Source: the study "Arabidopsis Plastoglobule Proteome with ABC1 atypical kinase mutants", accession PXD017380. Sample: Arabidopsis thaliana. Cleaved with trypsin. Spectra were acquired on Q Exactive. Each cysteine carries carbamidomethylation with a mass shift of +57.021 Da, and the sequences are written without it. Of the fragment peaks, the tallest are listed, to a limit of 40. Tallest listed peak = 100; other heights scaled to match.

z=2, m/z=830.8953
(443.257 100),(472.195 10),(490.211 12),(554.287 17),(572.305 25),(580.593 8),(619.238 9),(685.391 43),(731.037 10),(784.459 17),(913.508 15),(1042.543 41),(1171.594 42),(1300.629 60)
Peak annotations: 443.26: y4 | 572.31: y5 | 685.39: y6 | 784.46: y7 | 913.51: y8 | 1042.54: y9 | 1171.59: y10 | 1300.63: y11 | 619.24: b6 | 554.29: y5-H2O | 472.20: b5-H2O
Leading candidate: SMAAEEEEVIEPQAK (prob. 99%)
Mods: none; Elemental formula: C69H113N17O28S; Error: +5.9 ppm; Bonds covered: 8 of 14; Order not fixed by the main ion series: S1-A4, P12-K15